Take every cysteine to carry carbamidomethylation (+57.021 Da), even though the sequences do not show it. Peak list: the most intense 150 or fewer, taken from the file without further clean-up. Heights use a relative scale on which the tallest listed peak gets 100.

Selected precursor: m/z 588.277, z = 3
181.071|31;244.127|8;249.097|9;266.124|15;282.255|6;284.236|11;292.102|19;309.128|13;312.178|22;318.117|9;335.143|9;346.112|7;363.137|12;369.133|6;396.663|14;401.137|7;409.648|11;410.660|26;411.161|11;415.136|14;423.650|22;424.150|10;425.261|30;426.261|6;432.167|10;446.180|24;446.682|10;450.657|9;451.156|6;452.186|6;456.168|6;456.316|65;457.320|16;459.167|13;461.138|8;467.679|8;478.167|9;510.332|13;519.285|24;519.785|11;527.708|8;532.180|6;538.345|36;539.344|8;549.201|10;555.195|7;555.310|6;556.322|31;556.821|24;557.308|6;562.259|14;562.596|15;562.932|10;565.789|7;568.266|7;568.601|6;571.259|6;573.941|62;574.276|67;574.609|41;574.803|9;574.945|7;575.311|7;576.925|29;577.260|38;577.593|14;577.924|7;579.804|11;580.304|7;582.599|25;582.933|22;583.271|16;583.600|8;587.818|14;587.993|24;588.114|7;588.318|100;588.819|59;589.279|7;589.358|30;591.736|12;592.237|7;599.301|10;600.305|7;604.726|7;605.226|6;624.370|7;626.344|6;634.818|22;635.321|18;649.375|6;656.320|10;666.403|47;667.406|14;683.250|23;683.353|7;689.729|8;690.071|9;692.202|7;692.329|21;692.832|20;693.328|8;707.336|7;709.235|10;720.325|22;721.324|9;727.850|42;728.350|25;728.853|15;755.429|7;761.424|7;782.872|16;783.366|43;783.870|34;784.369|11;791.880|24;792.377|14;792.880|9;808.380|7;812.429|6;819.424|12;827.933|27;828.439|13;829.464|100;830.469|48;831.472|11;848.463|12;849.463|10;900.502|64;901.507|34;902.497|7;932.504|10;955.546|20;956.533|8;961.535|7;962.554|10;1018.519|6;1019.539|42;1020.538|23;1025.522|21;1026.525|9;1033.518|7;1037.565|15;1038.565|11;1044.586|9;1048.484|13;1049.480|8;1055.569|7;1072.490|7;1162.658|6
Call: [Carbamyl]-HQADACHAYQIIHR
Conf.: secure, 99%
Chemical formula: C74H111N27O22S
Species: Homo sapiens
What each peak is: [(181.071, "b1"), (292.102, "b2-NH3"), (309.128, "b2"), (312.178, "y2"), (363.137, "b3-NH3"), (369.133, "internal ACH"), (423.650, "b7-NH3(2+)"), (424.150, "b7-NH3(2+) 13C"), (425.261, "y3"), (426.261, "y3 13C"), (432.167, "b7(2+)"), (459.167, "b8-NH3(2+)"), (467.679, "b8(2+)"), (478.167, "b4-NH3"), (519.285, "y8(2+)"), (519.785, "y8(2+) 13C"), (538.345, "y4"), (539.344, "y4 13C"), (549.201, "b5-NH3"), (582.599, "precursor-NH3(3+)"), (582.933, "precursor-NH3(3+) 13C"), (583.271, "precursor-NH3(3+) 13C2"), (599.301, "y9(2+)"), (604.726, "b10-NH3(2+)"), (605.226, "b10-NH3(2+) 13C"), (634.818, "y10(2+)"), (635.321, "y10(2+) 13C"), (649.375, "y5-NH3"), (666.403, "y5"), (667.406, "y5 13C"), (692.329, "y11(2+)"), (692.832, "y11(2+) 13C"), (693.328, "y11(2+) 13C2"), (709.235, "b6-NH3"), (727.850, "y12(2+)"), (728.350, "y12(2+) 13C"), (728.853, "y12(2+) 13C2"), (782.872, "y13-H2O(2+)"), (783.366, "y13-NH3(2+)"), (783.870, "y13-NH3(2+) 13C"), (784.369, "y13-NH3(2+) 13C2"), (791.880, "y13(2+)"), (792.377, "y13(2+) 13C"), (792.880, "y13(2+) 13C2"), (829.464, "y6"), (830.469, "y6 13C"), (831.472, "y6 13C2"), (900.502, "y7"), (901.507, "y7 13C"), (1037.565, "y8"), (1038.565, "y8 13C")]

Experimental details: Taxonomy: Homo sapiens. Sample conditions: strain: BT-474; material: cultured breast cancer cells; extract: full proteome, hydrophilic strong anion exchange fractionation; fraction: 8. The protein sample was treated with trypsin for digestion. Dissociation method: HCD.